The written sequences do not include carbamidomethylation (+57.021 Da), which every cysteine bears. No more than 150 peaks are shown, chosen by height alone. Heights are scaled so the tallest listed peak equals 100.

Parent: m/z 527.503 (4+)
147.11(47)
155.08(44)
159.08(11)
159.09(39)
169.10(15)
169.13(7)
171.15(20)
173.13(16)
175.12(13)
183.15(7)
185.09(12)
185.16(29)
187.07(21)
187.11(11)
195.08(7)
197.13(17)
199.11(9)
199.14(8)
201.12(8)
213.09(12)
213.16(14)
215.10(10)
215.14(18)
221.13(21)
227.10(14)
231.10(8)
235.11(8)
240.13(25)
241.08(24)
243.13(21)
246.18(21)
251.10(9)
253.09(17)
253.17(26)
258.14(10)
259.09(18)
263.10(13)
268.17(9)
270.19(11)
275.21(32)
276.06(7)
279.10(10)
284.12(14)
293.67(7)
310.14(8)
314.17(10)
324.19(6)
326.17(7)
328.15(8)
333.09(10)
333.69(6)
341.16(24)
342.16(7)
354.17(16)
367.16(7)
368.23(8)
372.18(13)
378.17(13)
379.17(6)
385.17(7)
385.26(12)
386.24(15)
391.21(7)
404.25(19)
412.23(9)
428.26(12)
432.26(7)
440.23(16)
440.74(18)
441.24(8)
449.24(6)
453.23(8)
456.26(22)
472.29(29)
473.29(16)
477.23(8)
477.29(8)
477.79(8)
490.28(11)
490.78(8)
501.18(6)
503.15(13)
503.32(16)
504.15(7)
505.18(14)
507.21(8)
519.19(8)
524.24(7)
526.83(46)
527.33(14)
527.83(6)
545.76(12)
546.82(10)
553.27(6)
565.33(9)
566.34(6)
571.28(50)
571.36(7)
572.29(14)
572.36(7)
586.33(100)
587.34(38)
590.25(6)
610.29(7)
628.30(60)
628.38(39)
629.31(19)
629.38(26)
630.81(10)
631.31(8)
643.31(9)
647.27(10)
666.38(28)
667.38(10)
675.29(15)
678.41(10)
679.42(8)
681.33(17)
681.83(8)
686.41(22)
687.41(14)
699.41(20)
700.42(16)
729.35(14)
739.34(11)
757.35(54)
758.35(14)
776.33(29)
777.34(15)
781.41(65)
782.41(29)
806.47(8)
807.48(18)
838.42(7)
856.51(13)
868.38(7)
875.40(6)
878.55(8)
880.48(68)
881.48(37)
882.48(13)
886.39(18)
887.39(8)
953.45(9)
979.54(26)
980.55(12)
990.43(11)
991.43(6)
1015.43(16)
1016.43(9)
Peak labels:
y5: 586.33
y1: 147.11
b2: 155.08
immonium W: 159.09
y5 13C: 587.34
y2: 246.18
b9-H2O: 886.39
y12++: 681.33
b3: 284.12
y9++: 545.76
y11++: 630.81
b6: 647.27
y8: 953.45
y11++ 13C: 631.31
y12++ 13C: 681.83
b9-H2O 13C: 887.39
b4-H2O: 367.16
y5++: 293.67
b4: 385.17
y3: 432.26
y7: 838.42
Putative IDs: {"GPETFDVTGLHDHDPGWVK": "99%"}
Calculated mass: 2105.9807 Da; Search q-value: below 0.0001; Source protein: Chitinase domain-containing protein 1 (chid1, A0A8C4EY49); Residues: 113-131; Species: Dicentrarchus labrax; Neutral mass: 2105.983 Da

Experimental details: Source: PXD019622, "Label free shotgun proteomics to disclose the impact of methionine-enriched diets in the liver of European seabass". Source organism: Dicentrarchus labrax. Experimental condition: material: liver; time: 85 days of feeding. Digestion: trypsin. The spectra were recorded on Q Exactive.